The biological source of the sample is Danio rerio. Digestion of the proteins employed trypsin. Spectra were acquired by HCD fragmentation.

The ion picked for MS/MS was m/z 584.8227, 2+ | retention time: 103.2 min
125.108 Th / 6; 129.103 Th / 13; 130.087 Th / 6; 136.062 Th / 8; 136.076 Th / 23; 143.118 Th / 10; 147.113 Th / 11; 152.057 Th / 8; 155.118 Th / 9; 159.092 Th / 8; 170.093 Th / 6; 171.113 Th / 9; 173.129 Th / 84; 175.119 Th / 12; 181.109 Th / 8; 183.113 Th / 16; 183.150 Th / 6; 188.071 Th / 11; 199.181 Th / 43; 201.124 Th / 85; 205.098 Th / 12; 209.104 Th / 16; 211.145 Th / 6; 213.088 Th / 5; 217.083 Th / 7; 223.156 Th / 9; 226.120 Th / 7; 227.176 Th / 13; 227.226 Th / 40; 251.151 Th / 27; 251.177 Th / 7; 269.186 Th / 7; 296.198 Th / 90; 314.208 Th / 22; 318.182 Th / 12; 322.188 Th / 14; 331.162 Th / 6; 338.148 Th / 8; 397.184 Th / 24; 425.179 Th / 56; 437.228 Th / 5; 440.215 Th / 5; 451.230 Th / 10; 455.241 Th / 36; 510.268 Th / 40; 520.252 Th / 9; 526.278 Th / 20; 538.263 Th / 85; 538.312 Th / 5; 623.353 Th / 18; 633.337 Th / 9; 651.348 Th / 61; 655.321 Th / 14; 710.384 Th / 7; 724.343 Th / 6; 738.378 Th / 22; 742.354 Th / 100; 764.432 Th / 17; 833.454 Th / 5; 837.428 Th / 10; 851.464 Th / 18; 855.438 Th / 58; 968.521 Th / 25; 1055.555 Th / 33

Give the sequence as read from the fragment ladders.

A neutral mass of 1167.631 Da follows from the precursor at m/z 584.8227 with charge 2+.

y ladder from the C-terminus, baseline water + proton = 19.018:
y1 205.098: +186.080 = W
y2 318.182: +113.084 = L/I
y3 455.241: +137.059 = H
y4 526.278: +71.037 = A
y5 655.321: +129.043 = E
y6 742.354: +87.033 = S
y7 855.438: +113.084 = L/I
y8 968.521: +113.083 = L/I
y9 1055.555: +87.034 = S
Whole peptide (MH+) minus the last y ion: 113.08 = L/I

b-ion ladder, read starting at the N-terminus, from a single proton (1.007):
b2 201.124: +200.117 = maybe L/I + S, or T + V; order not shown
b3 314.208: +113.084 = L/I
b ion 851.464: +537.256 = a stretch that the mass alone does not identify
Difference between MH+ less water and the last b ion: 299.16 = maybe L/I + W; order not shown

The peptide matched here is LSLLSEAHLW; its mass is calculated as 1167.629 Da. Caveat: nothing in these steps tells L from I.

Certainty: 0.99
Fragment assignments: y6+ 742.354; b3-H2O+ 296.198; b2+ 201.124; a2+ 173.129; y7+ 855.438; int SEAH 425.179; int LL-CO 199.181; y3+ 455.241; y9+ 1055.555; int HL 251.151; y8+ 968.521; b3+ 314.208; y4+ 526.278; b8+ 851.464; int AH 209.104; b2-H2O+ 183.113; int AHL 322.188; y5+ 655.321; int LL 227.176; y2+ 318.182; y1+ 205.098; y7-H2O+ 837.428; int EAHL 451.230; int HL-CO 223.156; immonium W 159.092; int AH-CO 181.109; int EAH 338.148; int SE 217.083; y6-H2O+ 724.343; b8-H2O+ 833.454; y3-H2O+ 437.228